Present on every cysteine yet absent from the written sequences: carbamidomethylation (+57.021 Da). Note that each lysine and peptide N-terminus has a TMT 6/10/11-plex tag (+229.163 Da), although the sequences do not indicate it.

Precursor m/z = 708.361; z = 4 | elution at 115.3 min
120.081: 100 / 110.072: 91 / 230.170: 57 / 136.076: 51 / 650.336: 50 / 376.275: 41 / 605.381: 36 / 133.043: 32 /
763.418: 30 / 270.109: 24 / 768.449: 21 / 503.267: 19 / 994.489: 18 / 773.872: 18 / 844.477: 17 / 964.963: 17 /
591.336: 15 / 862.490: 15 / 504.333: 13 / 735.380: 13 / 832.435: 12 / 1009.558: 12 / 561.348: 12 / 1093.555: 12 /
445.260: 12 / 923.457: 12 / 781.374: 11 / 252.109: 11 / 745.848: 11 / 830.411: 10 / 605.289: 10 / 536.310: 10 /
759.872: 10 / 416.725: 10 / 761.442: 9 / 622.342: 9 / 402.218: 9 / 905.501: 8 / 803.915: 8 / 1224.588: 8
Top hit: GDTFICAVMHEALHNHYTQK
Match confidence: 0.99
Modified residues: only the fixed ones
Formula: C119[13C]8H194N32[15N]2O35S2
Theoretical neutral mass: 2829.4096 Da
Backbone bonds with an ion: 16 of 19
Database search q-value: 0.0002
Marked peaks:
- 120.08: imm F
- 110.07: imm H
- 230.17: intact tag
- 136.08: imm Y
- 650.34: b4
- 376.28: y1
- 605.38: y3
- 133.04: imm C(cam)
- 763.42: b5
- 768.45: y4
- 503.27: b3
- 994.49: b7
- 504.33: y2
- 735.38: y10++
- 1093.56: b8
- 923.46: b6
- 781.37: b12++
- 252.11: HN internal
- 745.85: b11++
- 622.34: a4
- 402.22: b2
- 905.50: y5
- 803.92: y11++
- 1224.59: b9

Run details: The sample was taken from Canis lupus familiaris. Recorded for this sample: material: blood plasma. Cleaved with trypsin. The peptides were measured on Q Exactive Plus.